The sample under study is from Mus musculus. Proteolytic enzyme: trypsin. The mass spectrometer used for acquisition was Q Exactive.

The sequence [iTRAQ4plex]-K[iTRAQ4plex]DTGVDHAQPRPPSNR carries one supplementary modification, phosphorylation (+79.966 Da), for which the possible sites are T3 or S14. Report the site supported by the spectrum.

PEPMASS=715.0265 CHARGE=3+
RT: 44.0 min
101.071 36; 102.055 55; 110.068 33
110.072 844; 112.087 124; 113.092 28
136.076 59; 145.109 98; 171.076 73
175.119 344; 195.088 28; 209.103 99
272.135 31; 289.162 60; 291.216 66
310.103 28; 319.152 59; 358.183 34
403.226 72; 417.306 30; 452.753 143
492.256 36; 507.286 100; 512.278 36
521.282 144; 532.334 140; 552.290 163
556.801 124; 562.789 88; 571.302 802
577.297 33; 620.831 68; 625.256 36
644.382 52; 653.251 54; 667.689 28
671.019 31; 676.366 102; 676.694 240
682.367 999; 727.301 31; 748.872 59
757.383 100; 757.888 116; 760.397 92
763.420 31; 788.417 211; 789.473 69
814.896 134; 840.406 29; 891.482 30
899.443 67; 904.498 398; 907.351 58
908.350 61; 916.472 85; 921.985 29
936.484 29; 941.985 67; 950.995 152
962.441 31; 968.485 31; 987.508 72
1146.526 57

Compatible with b6^2 at 452.753, b7^2 at 521.282 and b6 at 904.498: S14. Not compatible: T3. Site = S14; peptide = [iTRAQ4plex]-K[iTRAQ4plex]DTGVDHAQPRPPS[Phospho]NR.

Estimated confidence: confident, 99%
Labelled peaks: imm Q (101.071), imm H (110.072), imm R-17 (112.087), imm R-17 isotope (113.092), cleaved tag (145.109), y1 (175.119), int HA (209.103), y2-17 (272.135), y2 (289.162), y3-98 (358.183), y7-98^2 (403.226), b1 (417.306), b6^2 (452.753), b7-18^2 (512.278), b7^2 (521.282), b2 (532.334), y5-98 (552.290), b8^2 (556.801), y10-98^2 (571.302), b9^2 (620.831), p-98^3 (682.367), y14-98^2 (757.383), y14-98^2 isotope (757.888), b5 (789.473), y15-98^2 (814.896), b6 (904.498)